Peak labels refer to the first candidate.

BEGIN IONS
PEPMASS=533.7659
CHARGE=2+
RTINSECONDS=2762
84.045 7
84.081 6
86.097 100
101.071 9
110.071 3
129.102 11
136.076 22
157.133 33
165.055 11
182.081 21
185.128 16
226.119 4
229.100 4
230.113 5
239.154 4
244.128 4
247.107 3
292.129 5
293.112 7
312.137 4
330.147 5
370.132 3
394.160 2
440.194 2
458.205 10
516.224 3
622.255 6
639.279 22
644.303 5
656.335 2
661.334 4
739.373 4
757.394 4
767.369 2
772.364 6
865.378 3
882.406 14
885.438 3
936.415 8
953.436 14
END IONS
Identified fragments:
182.08 → y1 +Y
639.28 → y5
767.37 → y6 +K
882.41 → y7 +D
953.44 → y8 +A
185.13 → b2 +IA
656.34 → b6
757.39 → b7 +T
885.44 → b8 +Q
292.13 → y2-H2O
293.11 → y2-NH3
394.16 → y3-NH3
622.26 → y5-NH3
865.38 → y7-NH3
936.42 → y8-NH3
739.37 → b7-H2O
157.13 → a2
229.10 → PM internal
230.11 → TQ internal
244.13 → DK internal
312.14 → PMT-H2O internal
330.15 → PMT internal
458.21 → PMTQ internal
84.05 → imm Q-NH3
84.08 → imm K-NH3
86.10 → imm L/I
101.07 → imm Q
136.08 → imm Y
Leading candidate: IADKPMTQY
P(correct): 0.99
Chemical formula: C47H75N11O15S
Error: +0.7 ppm
Intensity explained: 86%
Backbone bonds with an ion: 7 of 8
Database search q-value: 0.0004
Protein: Survival of motor neuron-related-splicing factor 30 (SMNDC1, O75940)
Neutral mass: 1065.517 Da

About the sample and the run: The sample under study is from Homo sapiens. Peptides analyzed as is, no protease digest. Measured on orbitrap.